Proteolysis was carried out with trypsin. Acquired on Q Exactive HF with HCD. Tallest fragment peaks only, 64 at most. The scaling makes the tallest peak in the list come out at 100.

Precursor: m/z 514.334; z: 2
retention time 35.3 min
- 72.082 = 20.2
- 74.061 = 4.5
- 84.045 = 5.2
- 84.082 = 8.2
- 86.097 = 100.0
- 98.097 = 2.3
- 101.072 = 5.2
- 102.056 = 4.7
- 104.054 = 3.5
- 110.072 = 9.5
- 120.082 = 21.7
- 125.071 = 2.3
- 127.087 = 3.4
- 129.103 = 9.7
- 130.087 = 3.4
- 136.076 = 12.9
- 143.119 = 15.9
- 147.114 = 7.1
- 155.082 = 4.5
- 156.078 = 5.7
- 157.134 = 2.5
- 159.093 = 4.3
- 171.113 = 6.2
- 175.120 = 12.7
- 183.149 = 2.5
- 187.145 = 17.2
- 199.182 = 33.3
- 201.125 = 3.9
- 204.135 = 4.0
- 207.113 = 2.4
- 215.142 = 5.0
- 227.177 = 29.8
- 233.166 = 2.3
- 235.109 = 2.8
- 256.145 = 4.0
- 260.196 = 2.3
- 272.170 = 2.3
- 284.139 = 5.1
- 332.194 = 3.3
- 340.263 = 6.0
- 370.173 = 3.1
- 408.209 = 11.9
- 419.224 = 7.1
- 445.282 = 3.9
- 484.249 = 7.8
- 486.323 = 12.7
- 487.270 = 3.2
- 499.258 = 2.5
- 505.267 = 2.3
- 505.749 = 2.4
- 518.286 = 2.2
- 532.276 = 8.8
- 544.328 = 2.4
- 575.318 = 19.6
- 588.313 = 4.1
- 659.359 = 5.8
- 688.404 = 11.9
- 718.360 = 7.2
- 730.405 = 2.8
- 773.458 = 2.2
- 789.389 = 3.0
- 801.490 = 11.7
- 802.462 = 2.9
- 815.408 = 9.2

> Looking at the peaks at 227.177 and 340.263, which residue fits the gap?
They sit 113.086 apart, and that matches leucine or isoleucine (L/I) (residue mass 113.084).

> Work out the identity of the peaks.
147.114 (y1 +K); 204.135 (y2 +G); 332.194 (y4 +GA); 419.224 (y5 +S); 575.318 (y7 +GV); 688.404 (y8 +I); 801.490 (y9 +L); 227.177 (b2 +LL); 340.263 (b3 +L); 129.103 (y1-H2O); 130.087 (y1-NH3); 199.182 (a2); 143.119 (internal IG-CO); 171.113 (internal IG); 72.082 (immonium V); 84.082 (immonium K-NH3); 86.097 (immonium L/I)

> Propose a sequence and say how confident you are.
LLLIGVSGAGK
Confidence in the match: 99%

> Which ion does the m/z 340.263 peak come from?
The peak at m/z 340.263 belongs to b3, i.e. the first 3 residues (LLL), charge 1+.

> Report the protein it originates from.
Cytoplasmic dynein 1 heavy chain 1 (DYNC1H1, Q14204), residues 2933 to 2943.